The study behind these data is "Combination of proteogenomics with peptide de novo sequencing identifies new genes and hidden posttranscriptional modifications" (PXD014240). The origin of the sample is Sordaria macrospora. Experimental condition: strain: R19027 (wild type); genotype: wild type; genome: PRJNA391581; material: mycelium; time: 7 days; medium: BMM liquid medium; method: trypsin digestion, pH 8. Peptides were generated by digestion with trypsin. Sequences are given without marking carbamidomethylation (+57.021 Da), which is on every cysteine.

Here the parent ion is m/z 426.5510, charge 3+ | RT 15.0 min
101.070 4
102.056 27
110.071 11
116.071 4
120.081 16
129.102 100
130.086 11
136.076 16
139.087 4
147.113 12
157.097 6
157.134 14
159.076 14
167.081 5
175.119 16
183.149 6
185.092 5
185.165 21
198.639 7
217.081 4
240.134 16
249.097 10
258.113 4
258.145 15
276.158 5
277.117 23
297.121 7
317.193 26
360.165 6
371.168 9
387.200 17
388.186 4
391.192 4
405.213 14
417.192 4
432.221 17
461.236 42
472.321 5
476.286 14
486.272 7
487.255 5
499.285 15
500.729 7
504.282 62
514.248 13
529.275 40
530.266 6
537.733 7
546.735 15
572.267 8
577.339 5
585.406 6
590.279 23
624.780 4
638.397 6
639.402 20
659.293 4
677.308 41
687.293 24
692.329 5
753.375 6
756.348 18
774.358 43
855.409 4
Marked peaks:
147.113 y(1) +K
276.158 y(2) +E
461.236 y(4) +GQ
590.279 y(5) +E
677.308 y(6) +S
774.358 y(7) +P
405.213 b(3) +KFE
504.282 b(4) +V
129.102 y(1)-H2O
130.086 y(1)-NH3
258.145 y(2)-H2O
572.267 y(5)-H2O
659.293 y(6)-H2O
756.348 y(7)-H2O
387.200 b(3)-H2O
388.186 b(3)-NH3
486.272 b(4)-H2O
487.255 b(4)-NH3
476.286 a(4)
101.070 Imm-Q
102.056 Imm-E
120.081 Imm-F
Best hit: KFEVPSEGQEK, high
Calculated mass: 1276.6299 Da | Mass error: +1.0 ppm | Intensity explained: 52% | Cleavages seen: 7 of 10 | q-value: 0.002 | Species: Sordaria macrospora | Peptide ends: one end was not made by the enzyme